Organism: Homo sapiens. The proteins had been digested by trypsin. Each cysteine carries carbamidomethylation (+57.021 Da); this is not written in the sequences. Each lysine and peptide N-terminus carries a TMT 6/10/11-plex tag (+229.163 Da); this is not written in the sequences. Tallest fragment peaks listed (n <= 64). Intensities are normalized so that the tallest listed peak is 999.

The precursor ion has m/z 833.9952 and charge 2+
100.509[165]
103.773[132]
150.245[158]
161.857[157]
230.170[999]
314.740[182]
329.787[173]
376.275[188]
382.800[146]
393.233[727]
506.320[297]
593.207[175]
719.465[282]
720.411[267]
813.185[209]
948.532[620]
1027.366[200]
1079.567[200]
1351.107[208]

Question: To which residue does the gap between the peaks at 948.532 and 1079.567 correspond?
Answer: The spacing comes out at 131.035. That corresponds to methionine (M), residue mass 131.040.

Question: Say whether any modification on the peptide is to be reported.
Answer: No, none.

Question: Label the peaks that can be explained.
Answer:
230.170: tag ion
376.275: y1
393.233: b1
506.320: b2
719.465: y4
720.411: b4
948.532: b6
1079.567: b7

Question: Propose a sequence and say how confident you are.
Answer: YLVDLDMVLK (0.99)

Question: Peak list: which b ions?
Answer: b1, b2, b4, b6 and b7.